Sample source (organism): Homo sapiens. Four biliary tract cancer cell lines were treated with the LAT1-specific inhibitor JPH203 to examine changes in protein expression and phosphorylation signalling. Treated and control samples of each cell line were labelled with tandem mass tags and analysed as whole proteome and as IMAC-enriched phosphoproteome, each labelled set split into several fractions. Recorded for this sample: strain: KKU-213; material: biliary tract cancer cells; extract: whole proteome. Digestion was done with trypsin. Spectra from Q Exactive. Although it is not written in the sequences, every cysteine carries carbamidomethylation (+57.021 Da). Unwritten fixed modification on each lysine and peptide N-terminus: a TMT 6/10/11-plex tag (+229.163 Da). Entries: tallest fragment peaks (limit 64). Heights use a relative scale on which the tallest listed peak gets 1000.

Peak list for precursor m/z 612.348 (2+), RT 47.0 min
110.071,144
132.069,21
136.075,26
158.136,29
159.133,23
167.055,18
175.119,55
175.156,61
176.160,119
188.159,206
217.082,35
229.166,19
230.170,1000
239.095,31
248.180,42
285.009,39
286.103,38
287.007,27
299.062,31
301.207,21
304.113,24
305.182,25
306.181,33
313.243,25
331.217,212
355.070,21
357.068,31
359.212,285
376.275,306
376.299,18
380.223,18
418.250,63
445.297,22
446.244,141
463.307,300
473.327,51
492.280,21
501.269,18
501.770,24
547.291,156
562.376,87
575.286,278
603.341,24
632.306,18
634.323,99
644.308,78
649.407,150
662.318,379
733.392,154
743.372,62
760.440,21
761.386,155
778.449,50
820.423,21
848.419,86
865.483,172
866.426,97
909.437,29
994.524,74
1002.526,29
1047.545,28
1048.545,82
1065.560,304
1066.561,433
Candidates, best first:
1. ESESVSK - 0.99
Mods: only the fixed ones | Theoretical neutral mass: 1222.6811 Da | Intensity explained: 66% | Source protein: Protein ecdysoneless homolog (ECD, O95905) | Protein positions: 435-441 | Measured neutral mass: 1222.681 Da
Peak labels: 217.082 int SE, 230.170 cleaved tag, 286.103 int SES-H2O, 304.113 int SES, 331.217 a1, 359.212 b1, 376.275 y1, 418.250 a2, 445.297 y2-H2O, 446.244 b2, 463.307 y2, 547.291 a3, 562.376 y3, 575.286 b3, 603.341 precursor-H2O++, 634.323 a4, 644.308 b4-H2O, 649.407 y4, 662.318 b4, 733.392 a5, 743.372 b5-H2O, 760.440 y5-H2O, 761.386 b5, 778.449 y5, 820.423 a6, 848.419 b6, 865.483 y6